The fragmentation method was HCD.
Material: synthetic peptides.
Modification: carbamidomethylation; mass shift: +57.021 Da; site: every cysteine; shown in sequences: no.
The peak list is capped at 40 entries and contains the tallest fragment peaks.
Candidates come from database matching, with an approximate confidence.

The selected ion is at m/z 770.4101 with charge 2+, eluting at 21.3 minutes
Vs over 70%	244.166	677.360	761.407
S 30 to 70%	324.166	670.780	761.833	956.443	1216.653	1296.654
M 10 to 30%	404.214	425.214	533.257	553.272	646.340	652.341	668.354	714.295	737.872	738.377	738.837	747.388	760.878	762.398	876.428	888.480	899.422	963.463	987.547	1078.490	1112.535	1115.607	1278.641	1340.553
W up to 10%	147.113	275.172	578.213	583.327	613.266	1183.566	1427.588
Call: SVHTQVNTNTTLPK
Estimated probability: 99%
Competing matches: nothing close
Modified residues: none; Molecular formula: C65H110N20O23; Calculated monoisotopic mass: 1538.8053 Da; Error: +0.2 ppm; Intensity explained: 59%; Order taken from the database: S1-V2, N7-T11
What each peak is: 147.113 -> y1, 244.166 -> y2, 324.166 -> b3, 425.214 -> b4, 533.257 -> b10-NH3²⁺, 553.272 -> b5, 652.341 -> b6, 668.354 -> y12-H2O²⁺, 677.360 -> y12²⁺, 761.407 -> prec-H2O²⁺, 888.480 -> y8, 963.463 -> b9-H2O, 987.547 -> y9, 1115.607 -> y10, 1183.566 -> b11, 1216.653 -> y11, 1278.641 -> b12-H2O, 1296.654 -> b12